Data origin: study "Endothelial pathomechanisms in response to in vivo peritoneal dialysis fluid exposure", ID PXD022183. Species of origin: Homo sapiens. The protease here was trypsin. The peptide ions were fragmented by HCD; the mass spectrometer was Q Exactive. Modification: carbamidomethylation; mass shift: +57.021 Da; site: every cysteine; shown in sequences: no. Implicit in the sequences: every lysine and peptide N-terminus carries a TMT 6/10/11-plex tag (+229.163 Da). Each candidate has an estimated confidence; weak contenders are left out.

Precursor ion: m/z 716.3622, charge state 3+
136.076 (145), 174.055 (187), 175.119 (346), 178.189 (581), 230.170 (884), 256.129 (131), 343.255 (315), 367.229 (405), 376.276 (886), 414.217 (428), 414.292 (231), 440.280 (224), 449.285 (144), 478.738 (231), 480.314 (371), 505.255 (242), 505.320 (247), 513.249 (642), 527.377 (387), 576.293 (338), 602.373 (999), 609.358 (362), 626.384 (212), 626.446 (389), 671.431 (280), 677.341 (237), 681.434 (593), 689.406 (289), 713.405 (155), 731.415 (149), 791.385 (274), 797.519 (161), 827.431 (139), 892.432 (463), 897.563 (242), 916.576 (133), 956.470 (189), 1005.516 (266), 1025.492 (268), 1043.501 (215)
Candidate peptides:
- HIEW(+31.99)ESVLTNTAGCLR - 90%
Mods: dioxidation on W4
Molecular formula: C89[13C]4H148N25[15N]O30S
Monoisotopic mass: 2146.0680 Da
Precursor error: -1.5 ppm
Matched intensity: 47%
Bond coverage: 13 of 15
Protein match: Catenin delta-1 (CTNND1, O60716)
Protein positions: 520-535
Protein's organism: Homo sapiens
What each peak is: cleaved tag = 230.170, b6-H2O 2+ = 513.249, y8 = 892.432, b4 2+ = 414.217, b1 = 367.229, b2 = 480.314, b3 = 609.358, y1 = 175.119, y5 = 576.293, y7 = 791.385, b6-H2O = 1025.492, y9 = 1005.516, y4 = 505.255, y6 = 677.341, b5 2+ = 478.738, b6 = 1043.501, b5 = 956.470, b4 = 827.431